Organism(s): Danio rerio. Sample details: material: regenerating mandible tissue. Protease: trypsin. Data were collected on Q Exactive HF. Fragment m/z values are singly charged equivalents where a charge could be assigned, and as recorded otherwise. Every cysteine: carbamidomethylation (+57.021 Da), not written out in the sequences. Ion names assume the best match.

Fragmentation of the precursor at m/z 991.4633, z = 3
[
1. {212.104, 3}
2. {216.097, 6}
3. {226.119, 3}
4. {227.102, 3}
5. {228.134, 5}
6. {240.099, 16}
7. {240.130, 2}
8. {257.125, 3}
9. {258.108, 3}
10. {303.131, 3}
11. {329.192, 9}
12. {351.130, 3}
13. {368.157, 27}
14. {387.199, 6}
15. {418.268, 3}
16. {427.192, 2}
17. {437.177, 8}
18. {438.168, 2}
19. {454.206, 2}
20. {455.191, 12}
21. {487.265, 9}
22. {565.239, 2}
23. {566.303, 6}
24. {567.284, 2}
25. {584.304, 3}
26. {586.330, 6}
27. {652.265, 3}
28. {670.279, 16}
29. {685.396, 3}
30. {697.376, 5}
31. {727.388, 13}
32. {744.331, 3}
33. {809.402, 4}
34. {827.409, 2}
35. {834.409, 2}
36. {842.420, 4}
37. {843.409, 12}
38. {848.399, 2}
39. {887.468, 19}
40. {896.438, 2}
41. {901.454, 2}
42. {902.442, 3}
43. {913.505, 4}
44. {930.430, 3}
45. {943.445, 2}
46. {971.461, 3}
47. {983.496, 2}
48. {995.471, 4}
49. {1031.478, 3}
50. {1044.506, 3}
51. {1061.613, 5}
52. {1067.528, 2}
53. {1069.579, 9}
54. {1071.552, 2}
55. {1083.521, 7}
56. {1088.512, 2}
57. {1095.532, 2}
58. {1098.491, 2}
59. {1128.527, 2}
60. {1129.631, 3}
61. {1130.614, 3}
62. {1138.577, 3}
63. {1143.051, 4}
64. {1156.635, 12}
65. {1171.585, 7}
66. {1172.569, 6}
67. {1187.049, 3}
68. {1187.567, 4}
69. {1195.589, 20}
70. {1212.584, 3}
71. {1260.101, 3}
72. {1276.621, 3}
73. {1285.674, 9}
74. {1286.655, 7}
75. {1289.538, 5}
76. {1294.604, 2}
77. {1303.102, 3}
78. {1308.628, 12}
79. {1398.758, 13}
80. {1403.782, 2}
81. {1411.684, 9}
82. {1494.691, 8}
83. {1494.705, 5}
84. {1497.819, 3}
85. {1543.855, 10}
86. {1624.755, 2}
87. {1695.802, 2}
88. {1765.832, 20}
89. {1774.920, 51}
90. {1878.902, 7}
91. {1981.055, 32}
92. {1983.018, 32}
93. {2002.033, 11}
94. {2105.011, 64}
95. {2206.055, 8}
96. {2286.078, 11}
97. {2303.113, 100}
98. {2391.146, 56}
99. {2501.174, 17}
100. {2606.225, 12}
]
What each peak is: 212.104 is a2, 216.097 is internal QS, 227.102 is internal PE, 240.099 is b2, 257.125 is internal QQ, 303.131 is internal SQS, 351.130 is b3-NH3, 368.157 is b3, 427.192 is a4, 437.177 is b4-H2O, 438.168 is b4-NH3, 455.191 is b4, 565.239 is b5-H2O, 652.265 is b6-H2O, 670.279 is b6, 727.388 is y5, 842.420 is y6, 971.461 is y7, 995.471 is y16-H2O++, 1044.506 is y17-NH3++, 1067.528 is y8-NH3, 1143.051 is y19-H2O++, 1171.585 is y9, 1187.049 is y20-NH3++, 1195.589 is y20++, 1294.604 is y22-NH3++, 1303.102 is y22++, 1308.628 is y10, 1494.705 is y11, 1765.832 is y14, 1878.902 is y15, 2105.011 is y17, 2206.055 is y18, 2286.078 is y19-NH3, 2303.113 is y19, 2501.174 is y21-NH3
Assignment: (pyro)-QQQSQSPTPEIAAEWHSLEDFYNRK - 99%
Modified residues: cyclisation to pyroglutamate on the N-terminus | Calculated mass: 2971.3737 Da | Share of listed intensity explained: 47% | Cleavages seen: 15 of 24 | Neutral mass: 2971.368 Da